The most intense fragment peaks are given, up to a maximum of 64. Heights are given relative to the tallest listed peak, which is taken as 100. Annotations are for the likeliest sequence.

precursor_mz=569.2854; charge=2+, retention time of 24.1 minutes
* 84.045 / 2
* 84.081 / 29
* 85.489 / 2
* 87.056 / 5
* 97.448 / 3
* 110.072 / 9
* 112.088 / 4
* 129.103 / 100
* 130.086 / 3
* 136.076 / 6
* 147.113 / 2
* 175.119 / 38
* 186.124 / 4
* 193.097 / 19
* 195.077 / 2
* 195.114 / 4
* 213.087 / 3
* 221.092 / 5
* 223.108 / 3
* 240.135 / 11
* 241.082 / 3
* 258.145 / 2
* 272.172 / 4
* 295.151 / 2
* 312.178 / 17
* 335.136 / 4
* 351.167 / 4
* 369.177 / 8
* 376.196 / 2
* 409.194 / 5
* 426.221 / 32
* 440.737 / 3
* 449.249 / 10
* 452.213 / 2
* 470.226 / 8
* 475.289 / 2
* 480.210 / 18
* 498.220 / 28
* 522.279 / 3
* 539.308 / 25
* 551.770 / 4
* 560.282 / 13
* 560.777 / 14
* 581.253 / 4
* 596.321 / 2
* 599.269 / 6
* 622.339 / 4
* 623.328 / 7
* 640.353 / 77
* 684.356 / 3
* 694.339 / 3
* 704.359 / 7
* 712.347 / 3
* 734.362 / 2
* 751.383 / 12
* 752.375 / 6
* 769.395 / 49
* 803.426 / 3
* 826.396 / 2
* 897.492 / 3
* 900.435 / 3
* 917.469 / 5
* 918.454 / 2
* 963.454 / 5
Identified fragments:
175.12,y1 +R
312.18,y2 +H
426.22,y3 +N
539.31,y4 +L
640.35,y5 +T
769.40,y6 +E
897.49,y7 +K
449.25,y7^2
241.08,b2 +(pyro)-QE
369.18,b3 +K
498.22,b4 +E
599.27,b5 +T
712.35,b6 +L
826.40,b7 +N
963.45,b8 +H
295.15,y2-17
409.19,y3-17
522.28,y4-17
622.34,y5-18
623.33,y5-17
751.38,y6-18
752.38,y6-17
376.20,y6-18^2
440.74,y7-17^2
351.17,b3-18
480.21,b4-18
581.25,b5-18
694.34,b6-18
84.05,a1
213.09,a2
470.23,a4
684.36,a6
560.28,parent-18^2
560.78,parent-17^2
240.14,EK-18 internal
258.15,EK internal
84.08,imm. K-17
87.06,imm. N
110.07,imm. H
112.09,imm. R-17
Likeliest peptide: (pyro)-QEKETLNHR [0.99]
Mods: cyclisation to pyroglutamate on the N-terminus | Formula: C47H76N16O17 | Theoretical neutral mass: 1136.5574 Da | Cleavages seen: 7 of 8 | From protein: Unconventional myosin-Va (Myo5a, Q99104) | Protein positions: 1036-1044 | Taxon: Mus musculus | Neutral mass: 1136.556 Da | Order not fixed by the main ion series: Q1-E2

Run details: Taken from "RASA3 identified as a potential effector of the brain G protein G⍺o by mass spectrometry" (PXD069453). Sampled organism(s): Mus musculus. Recorded for this sample: material: whole brain lysate immunoprecipitate; treatment: anti-Gαo IP, GDP; dose: 100 µM nucleotide; extract: gel plug in-gel tryptic digest. The digesting enzyme was trypsin. Fragmentation was carried out by HCD, with Q Exactive Plus as the instrument.